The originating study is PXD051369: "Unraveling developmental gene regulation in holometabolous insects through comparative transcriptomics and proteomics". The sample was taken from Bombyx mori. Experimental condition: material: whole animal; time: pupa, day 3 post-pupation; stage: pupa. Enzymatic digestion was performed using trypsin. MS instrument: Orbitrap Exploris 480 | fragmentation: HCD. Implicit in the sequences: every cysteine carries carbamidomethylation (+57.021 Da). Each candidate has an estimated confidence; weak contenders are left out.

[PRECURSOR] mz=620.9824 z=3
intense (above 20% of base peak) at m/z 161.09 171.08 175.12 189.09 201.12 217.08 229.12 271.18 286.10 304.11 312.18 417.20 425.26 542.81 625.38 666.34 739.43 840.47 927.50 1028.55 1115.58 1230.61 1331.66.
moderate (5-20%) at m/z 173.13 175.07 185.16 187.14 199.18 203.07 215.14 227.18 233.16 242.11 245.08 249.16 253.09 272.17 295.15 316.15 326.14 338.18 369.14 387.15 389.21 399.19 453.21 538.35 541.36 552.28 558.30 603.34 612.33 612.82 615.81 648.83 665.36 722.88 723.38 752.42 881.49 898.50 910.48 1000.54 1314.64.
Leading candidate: TSDLITDSTSTNSILHR 99%
Molecular formula: C76H129N23O31
Calculated monoisotopic mass: 1859.9225 Da
Bond coverage: 15 of 16
Measured neutral mass: 1859.925 Da
Ion assignments:
- 304.11: b3
- 286.10: b3-H2O
- 161.09: a2
- 927.50: y8
- 175.12: y1
- 189.09: b2
- 201.12: SI internal
- 1331.66: y12
- 840.47: y7
- 739.43: y6
- 1115.58: y10
- 425.26: y3
- 171.08: b2-H2O
- 1230.61: y11
- 229.12: DL internal
- 1028.55: y9
- 312.18: y2
- 417.20: b4
- 217.08: TD internal
- 625.38: y5
- 666.34: y12++
- 215.14: IT internal
- 173.13: SI-CO internal
- 316.15: SDL internal
- 389.21: a4
- 538.35: y4
- 199.18: LI-CO internal
- 187.14: IT-CO internal
- 558.30: y10++
- 399.19: b4-H2O
- 910.48: y8-NH3
- 203.07: SD internal
- 723.38: y13++ isotope
- 615.81: y11++
- 227.18: LI internal
- 722.88: y13++
- 1314.64: y12-NH3
- 175.07: SD-CO internal
- 295.15: y2-NH3